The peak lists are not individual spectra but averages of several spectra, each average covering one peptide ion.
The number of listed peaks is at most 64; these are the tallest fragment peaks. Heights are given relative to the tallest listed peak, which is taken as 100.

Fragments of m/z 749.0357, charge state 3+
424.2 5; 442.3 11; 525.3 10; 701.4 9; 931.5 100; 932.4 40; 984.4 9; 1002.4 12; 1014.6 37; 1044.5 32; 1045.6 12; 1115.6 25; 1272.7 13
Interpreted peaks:
1044.5 y10
1115.6 y11 +A
442.3 b5
1002.4 b11
701.4 b15++
424.2 b5-H2O
525.3 b6-H2O
984.4 b11-H2O
931.5 y9 or b10
1045.6 y10 M+1
Likeliest peptide: VIGTATSEN(+0.98)GAQAISDYL(+6.02)GAN(+0.98)GK
Probability correct: 0.60

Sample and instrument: Species sampled: Escherichia coli. Fragment ions were generated by HCD. Fragment m/z values are accurate only to about 0.5.